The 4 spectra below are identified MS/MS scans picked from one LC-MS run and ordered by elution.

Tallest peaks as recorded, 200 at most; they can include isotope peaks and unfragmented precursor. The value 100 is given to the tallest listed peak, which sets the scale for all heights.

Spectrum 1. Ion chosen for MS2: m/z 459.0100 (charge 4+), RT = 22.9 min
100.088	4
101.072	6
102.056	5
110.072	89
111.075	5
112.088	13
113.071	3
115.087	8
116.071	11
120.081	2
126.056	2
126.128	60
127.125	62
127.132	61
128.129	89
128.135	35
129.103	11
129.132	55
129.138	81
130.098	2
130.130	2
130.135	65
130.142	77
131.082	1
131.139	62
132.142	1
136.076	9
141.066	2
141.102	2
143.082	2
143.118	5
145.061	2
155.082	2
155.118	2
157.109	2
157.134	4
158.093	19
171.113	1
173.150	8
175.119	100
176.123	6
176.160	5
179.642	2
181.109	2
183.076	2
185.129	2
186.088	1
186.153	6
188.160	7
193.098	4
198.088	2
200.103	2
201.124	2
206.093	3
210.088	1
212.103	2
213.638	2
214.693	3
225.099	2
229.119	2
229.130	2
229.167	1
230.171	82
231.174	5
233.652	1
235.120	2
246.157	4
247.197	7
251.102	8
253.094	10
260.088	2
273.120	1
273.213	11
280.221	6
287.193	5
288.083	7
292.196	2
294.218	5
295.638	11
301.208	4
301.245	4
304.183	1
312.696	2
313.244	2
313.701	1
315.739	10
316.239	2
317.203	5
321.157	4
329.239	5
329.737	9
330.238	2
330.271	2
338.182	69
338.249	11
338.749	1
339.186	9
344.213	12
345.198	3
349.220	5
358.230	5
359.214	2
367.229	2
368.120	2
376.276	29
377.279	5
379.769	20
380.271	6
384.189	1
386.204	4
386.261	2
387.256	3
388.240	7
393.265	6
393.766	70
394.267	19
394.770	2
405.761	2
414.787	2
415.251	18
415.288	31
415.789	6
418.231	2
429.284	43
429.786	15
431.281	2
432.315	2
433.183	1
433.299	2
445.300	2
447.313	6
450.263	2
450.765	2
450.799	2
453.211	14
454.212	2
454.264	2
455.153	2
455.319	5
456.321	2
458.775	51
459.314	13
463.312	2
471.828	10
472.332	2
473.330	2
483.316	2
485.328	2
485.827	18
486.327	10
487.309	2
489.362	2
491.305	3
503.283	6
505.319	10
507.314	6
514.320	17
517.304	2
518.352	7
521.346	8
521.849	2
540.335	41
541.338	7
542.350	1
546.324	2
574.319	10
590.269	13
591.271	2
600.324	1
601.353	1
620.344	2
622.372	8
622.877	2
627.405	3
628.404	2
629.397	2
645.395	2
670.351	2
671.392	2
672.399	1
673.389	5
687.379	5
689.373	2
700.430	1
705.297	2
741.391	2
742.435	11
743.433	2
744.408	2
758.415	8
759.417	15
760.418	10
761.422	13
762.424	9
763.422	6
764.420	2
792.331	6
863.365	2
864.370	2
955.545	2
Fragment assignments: imm Q at 101.07 | imm H at 110.07 | imm H isotope at 111.08 | imm R-NH3 at 112.09 | reporter at 126.13 | reporter at 127.13 | reporter at 127.13 | reporter at 128.13 | reporter at 128.14 | reporter at 129.13 | reporter at 129.14 | reporter at 130.13 | reporter at 130.14 | reporter at 130.14 | reporter at 131.14 | reporter isotope at 132.14 | imm Y at 136.08 | y1-H2O at 157.11 | int(AL-CO) at 157.13 | y1-NH3 at 158.09 | y1 at 175.12 | y1 isotope at 176.12 | int(AL) at 185.13 | int(AQ) at 200.10 | int(DH-CO) at 225.10 | intact tag at 230.17 | intact tag isotope at 231.17 | int(DH) at 253.09 | b1 2+ at 294.22 | y4 2+ at 295.64 | y2-NH3 at 321.16 | b2 2+ at 329.74 | b2 2+ isotope at 330.24 | y2 at 338.18 | y2 isotope at 339.19 | int(DHD) at 368.12 | b3 2+ at 393.77 | b3 2+ isotope at 394.27 | b3 2+ 2nd isotope at 394.77 | b4 2+ at 429.28 | b4 2+ isotope at 429.79 | y3 at 453.21 | y3 isotope at 454.21 | int(SDHD) at 455.15 | b5 2+ at 485.83 | b5 2+ isotope at 486.33 | b6 2+ at 521.35 | b6 2+ isotope at 521.85 | y4 at 590.27 | y4 isotope at 591.27 | b8 2+ at 622.37 | b8 2+ isotope at 622.88 | y5 at 705.30 | y6 at 792.33 | y7 at 863.37 | y7 isotope at 864.37
Ranking:
#1 [+229.1629]-K[+229.1629]AQALASDHDYR (0.99)

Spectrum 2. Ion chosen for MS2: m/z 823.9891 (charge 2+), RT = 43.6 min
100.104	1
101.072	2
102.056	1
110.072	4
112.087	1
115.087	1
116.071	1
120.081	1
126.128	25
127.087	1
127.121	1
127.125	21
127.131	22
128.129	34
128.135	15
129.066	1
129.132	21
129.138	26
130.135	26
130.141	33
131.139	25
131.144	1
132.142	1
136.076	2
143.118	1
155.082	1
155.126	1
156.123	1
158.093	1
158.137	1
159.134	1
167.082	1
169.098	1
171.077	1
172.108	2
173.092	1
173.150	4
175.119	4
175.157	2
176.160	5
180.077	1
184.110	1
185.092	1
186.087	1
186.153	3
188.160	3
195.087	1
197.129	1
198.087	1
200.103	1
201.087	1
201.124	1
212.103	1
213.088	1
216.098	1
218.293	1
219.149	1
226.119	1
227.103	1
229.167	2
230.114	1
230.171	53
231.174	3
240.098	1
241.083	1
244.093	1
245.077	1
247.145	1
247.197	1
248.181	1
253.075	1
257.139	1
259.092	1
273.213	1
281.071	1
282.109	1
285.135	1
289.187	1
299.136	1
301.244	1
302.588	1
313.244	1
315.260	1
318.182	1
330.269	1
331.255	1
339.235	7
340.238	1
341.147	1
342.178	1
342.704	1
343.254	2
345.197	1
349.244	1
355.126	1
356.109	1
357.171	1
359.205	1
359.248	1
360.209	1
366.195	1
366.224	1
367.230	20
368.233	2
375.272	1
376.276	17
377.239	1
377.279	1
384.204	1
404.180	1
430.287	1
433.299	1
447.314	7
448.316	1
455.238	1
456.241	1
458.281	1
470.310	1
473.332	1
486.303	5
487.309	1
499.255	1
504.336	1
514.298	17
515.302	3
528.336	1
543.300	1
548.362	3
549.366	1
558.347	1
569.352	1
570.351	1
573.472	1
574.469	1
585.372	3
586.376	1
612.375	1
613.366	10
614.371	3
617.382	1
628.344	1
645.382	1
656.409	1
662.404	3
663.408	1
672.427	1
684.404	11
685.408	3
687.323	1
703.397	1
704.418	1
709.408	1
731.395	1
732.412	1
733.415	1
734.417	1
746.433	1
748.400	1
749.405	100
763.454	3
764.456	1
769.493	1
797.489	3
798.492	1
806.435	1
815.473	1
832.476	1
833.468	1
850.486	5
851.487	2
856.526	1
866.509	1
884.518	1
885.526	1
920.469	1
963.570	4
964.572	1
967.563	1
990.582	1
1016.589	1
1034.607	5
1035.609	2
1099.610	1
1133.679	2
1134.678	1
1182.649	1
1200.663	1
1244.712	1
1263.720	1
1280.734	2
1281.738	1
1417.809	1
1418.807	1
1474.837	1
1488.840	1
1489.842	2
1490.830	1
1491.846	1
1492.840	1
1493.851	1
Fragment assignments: imm H at 110.07 | imm F at 120.08 | reporter at 126.13 | reporter at 127.12 | reporter at 127.13 | reporter at 127.13 | reporter at 128.13 | reporter at 128.14 | reporter at 129.13 | reporter at 129.14 | reporter at 130.14 | reporter at 130.14 | reporter at 131.14 | reporter at 131.14 | reporter isotope at 132.14 | intact tag at 230.17 | intact tag isotope at 231.17 | int(FVA) at 318.18 | a1 at 339.24 | a1 isotope at 340.24 | y1-NH3 at 359.25 | b1 at 367.23 | b1 isotope at 368.23 | y1 at 376.28 | y1 isotope at 377.28 | int(STNT) at 404.18 | y2-NH3 at 430.29 | y2 at 447.31 | y2 isotope at 448.32 | a2 at 486.30 | a2 isotope at 487.31 | b2 at 514.30 | b2 isotope at 515.30 | y3 at 548.36 | y3 isotope at 549.37 | a3 at 585.37 | a3 isotope at 586.38 | b3 at 613.37 | b3 isotope at 614.37 | y4-NH3 at 645.38 | a4 at 656.41 | y4 at 662.40 | y4 isotope at 663.41 | b4 at 684.40 | b4 isotope at 685.41 | y5-NH3 at 746.43 | y5 at 763.45 | y5 isotope at 764.46 | a5 at 769.49 | b5 at 797.49 | b5 isotope at 798.49 | parent-NH3 2+ at 815.47 | y6-H2O at 832.48 | y6 at 850.49 | y6 isotope at 851.49 | a6 at 856.53 | b6-H2O at 866.51 | b6 at 884.52 | b6 isotope at 885.53 | y7 at 963.57 | y7 isotope at 964.57 | b7-H2O at 967.56 | y8-H2O at 1016.59 | y8 at 1034.61 | y8 isotope at 1035.61 | b8 at 1099.61 | y9 at 1133.68 | y9 isotope at 1134.68 | b9-H2O at 1182.65 | b9 at 1200.66 | y10-NH3 at 1263.72 | y10 at 1280.73 | y10 isotope at 1281.74
Ranking:
#1 [+229.1629]-HFVALSTNTAK[+229.1629] (0.99)

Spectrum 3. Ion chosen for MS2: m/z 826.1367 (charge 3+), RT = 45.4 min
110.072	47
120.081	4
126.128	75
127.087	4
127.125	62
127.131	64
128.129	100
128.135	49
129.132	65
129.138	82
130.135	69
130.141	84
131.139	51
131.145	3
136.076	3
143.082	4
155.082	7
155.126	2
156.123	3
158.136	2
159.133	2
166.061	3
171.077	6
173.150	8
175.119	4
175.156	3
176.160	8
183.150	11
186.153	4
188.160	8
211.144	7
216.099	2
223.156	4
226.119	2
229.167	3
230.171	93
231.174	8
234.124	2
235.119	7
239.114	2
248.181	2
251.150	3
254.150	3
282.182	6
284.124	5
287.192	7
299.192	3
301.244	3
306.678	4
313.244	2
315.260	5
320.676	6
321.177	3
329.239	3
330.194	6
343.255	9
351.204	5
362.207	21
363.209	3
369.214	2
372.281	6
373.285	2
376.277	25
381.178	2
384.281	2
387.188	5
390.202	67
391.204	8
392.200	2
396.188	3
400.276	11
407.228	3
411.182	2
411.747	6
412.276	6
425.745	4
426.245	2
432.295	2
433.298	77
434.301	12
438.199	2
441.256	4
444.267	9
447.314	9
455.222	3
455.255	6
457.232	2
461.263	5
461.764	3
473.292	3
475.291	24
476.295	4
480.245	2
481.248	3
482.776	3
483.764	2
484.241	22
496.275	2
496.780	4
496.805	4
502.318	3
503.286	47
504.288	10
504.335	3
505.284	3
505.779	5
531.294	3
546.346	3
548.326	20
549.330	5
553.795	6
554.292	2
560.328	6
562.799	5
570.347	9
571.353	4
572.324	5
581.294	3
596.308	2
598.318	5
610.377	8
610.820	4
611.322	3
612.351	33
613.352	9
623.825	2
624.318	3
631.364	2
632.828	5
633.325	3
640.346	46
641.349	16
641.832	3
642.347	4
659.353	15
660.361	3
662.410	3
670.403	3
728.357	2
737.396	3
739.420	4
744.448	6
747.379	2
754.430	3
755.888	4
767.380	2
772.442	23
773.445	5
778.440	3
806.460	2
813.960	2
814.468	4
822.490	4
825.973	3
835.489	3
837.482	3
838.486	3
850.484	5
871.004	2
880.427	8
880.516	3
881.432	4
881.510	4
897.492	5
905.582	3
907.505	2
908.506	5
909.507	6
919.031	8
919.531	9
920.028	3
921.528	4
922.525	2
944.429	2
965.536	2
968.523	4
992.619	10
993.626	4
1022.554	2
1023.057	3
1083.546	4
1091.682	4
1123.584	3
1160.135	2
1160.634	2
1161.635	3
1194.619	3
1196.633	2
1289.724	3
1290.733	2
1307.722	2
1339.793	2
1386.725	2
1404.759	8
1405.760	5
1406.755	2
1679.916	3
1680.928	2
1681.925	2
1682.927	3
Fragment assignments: imm H at 110.07 | imm F at 120.08 | reporter at 126.13 | reporter at 127.13 | reporter at 127.13 | reporter at 128.13 | reporter at 128.14 | reporter at 129.13 | reporter at 129.14 | reporter at 130.14 | reporter at 130.14 | reporter at 131.14 | reporter at 131.15 | int(PL-CO) at 183.15 | int(PL) at 211.14 | int(LH-CO) at 223.16 | intact tag at 230.17 | intact tag isotope at 231.17 | int(HP) at 235.12 | int(LH) at 251.15 | int(PLA) at 282.18 | b3 2+ at 320.68 | b3 2+ isotope at 321.18 | a1 at 362.21 | a1 isotope at 363.21 | int(PLAS) at 369.21 | y1 at 376.28 | b1 at 390.20 | b1 isotope at 391.20 | b5 2+ at 425.75 | b5 2+ isotope at 426.25 | y2 at 433.30 | y2 isotope at 434.30 | b6 2+ at 461.26 | b6 2+ isotope at 461.76 | int(K[+229.1629]D) at 473.29 | a2 at 475.29 | a2 isotope at 476.30 | b2 at 503.29 | b2 isotope at 504.29 | y3-NH3 at 531.29 | y6 2+ at 546.35 | y3 at 548.33 | y3 isotope at 549.33 | int(SK[+229.1629]D) at 560.33 | b9-H2O 2+ at 610.82 | b9-H2O 2+ isotope at 611.32 | a3 at 612.35 | a3 isotope at 613.35 | b3 at 640.35 | b3 isotope at 641.35 | b3 2nd isotope at 642.35 | y8 2+ at 670.40 | b4 at 737.40 | y10 2+ at 778.44 | y11 2+ at 813.96 | y11 2+ isotope at 814.47 | a5 at 822.49 | b5 at 850.48 | y4 at 905.58 | y13 2+ at 919.03 | y13 2+ isotope at 919.53 | y13 2+ 2nd isotope at 920.03 | b6 at 921.53 | b6 isotope at 922.53 | y5 at 992.62 | y5 isotope at 993.63 | b14 2+ at 1022.55 | b14 2+ isotope at 1023.06 | y6 at 1091.68 | y8 at 1339.79
Ranking:
#1 [+229.1629]-C[+57.0215]LHPLASETFVSK[+229.1629]DGK[+229.1629] (0.99)

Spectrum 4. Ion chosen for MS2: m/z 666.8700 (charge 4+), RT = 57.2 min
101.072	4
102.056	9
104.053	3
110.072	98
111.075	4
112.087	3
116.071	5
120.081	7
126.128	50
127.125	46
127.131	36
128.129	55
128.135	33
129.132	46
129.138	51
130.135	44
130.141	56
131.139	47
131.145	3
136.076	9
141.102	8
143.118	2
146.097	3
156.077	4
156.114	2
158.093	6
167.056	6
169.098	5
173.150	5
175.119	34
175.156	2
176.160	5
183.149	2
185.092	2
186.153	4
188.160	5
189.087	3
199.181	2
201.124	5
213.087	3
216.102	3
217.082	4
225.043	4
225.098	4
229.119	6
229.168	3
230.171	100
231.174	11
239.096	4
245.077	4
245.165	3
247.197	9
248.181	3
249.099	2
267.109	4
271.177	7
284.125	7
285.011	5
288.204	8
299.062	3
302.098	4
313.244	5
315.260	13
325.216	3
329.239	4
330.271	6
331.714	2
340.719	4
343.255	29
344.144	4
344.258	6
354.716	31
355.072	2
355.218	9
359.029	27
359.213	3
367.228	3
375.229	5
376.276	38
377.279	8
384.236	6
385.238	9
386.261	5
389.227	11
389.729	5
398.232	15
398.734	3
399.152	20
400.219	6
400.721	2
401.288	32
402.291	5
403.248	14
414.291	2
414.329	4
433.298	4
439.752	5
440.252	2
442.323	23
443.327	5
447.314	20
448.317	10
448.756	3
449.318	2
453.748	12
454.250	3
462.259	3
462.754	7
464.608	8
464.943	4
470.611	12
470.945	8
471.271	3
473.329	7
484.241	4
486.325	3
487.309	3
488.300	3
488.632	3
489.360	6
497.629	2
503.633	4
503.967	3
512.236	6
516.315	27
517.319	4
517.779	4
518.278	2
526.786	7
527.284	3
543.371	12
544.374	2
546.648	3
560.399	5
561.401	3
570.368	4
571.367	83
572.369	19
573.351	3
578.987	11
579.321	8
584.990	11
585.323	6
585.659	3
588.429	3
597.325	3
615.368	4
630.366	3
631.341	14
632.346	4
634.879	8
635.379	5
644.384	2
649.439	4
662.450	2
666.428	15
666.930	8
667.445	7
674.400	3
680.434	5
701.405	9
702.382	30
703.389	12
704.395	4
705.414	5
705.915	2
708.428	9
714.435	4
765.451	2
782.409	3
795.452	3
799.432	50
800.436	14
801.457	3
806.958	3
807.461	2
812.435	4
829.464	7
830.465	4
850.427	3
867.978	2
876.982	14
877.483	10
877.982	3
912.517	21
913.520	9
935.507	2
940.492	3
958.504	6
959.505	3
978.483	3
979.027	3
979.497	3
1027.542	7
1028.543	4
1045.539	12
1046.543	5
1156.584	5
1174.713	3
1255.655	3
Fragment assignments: imm Q at 101.07 | imm E at 102.06 | imm H at 110.07 | imm H isotope at 111.08 | imm R-NH3 at 112.09 | reporter at 126.13 | reporter at 127.13 | reporter at 127.13 | reporter at 128.13 | reporter at 128.14 | reporter at 129.13 | reporter at 129.14 | reporter at 130.14 | reporter at 130.14 | reporter at 131.14 | reporter at 131.15 | int(PA-CO) at 141.10 | y1-NH3 at 158.09 | int(PA) at 169.10 | y1 at 175.12 | int(SE-CO) at 189.09 | int(VE-CO) at 201.12 | int(SE) at 217.08 | int(HS) at 225.10 | int(VE) at 229.12 | intact tag at 230.17 | intact tag isotope at 231.17 | int(ED) at 245.08 | int(EH-H2O) at 249.10 | int(EH) at 267.11 | y2-NH3 at 271.18 | int(PAD) at 284.13 | y2 at 288.20 | int(ADD) at 302.10 | a1 at 315.26 | b1 at 343.26 | int(VED) at 344.14 | b1 isotope at 344.26 | b4 2+ at 354.72 | b4 2+ isotope at 355.22 | b5-H2O 2+ at 389.23 | b5-H2O 2+ isotope at 389.73 | b5 2+ at 398.23 | b5 2+ isotope at 398.73 | int(PADD) at 399.15 | y7 2+ at 400.22 | y7 2+ isotope at 400.72 | y3 at 401.29 | y3 isotope at 402.29 | a2 at 414.33 | b2 at 442.32 | b2 isotope at 443.33 | b6-H2O 2+ at 453.75 | b6-H2O 2+ isotope at 454.25 | b6 2+ at 462.75 | b8 3+ at 470.61 | b8 3+ isotope at 470.95 | int(QK[+229.1629]) at 486.33 | b9 3+ at 503.63 | b9 3+ isotope at 503.97 | int(PADDI) at 512.24 | y4 at 516.32 | y4 isotope at 517.32 | b7-H2O 2+ at 517.78 | b7-H2O 2+ isotope at 518.28 | b7 2+ at 526.79 | b7 2+ isotope at 527.28 | a3 at 543.37 | a3 isotope at 544.37 | b10 3+ at 546.65 | b3 at 571.37 | b3 isotope at 572.37 | b11 3+ at 584.99 | b11 3+ isotope at 585.32 | b11 3+ 2nd isotope at 585.66 | int(EQK[+229.1629]) at 615.37 | y5 at 631.34 | y5 isotope at 632.35 | a4 at 680.43 | int(K[+229.1629]VED) at 701.41 | y6 at 702.38 | y6 isotope at 703.39 | y6 2nd isotope at 704.40 | b8 2+ at 705.41 | b8 2+ isotope at 705.92 | b4 at 708.43 | int(EQK[+229.1629]V) at 714.44 | y7-NH3 at 782.41 | b5 at 795.45 | y7 at 799.43 | y7 isotope at 800.44 | y12 2+ at 806.96 | y12 2+ isotope at 807.46 | b11-H2O 2+ at 867.98 | b11 2+ at 876.98 | b11 2+ isotope at 877.48 | b11 2+ 2nd isotope at 877.98 | y8 at 912.52 | y8 isotope at 913.52 | y14 2+ at 935.51 | y15 2+ at 979.03 | y9 at 1027.54 | y9 isotope at 1028.54 | y10 at 1156.58 | y11 at 1255.66
Ranking:
#1 [+229.1629]-LVEHSEQK[+229.1629]VEDLPADDILR (0.90)

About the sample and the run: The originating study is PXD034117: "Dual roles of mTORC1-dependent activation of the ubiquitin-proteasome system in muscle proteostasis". Derived from Mus musculus. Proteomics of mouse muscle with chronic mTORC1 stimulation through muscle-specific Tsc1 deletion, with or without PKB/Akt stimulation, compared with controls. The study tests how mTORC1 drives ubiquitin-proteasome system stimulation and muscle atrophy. Enzyme: trypsin. Acquired on Q Exactive HF.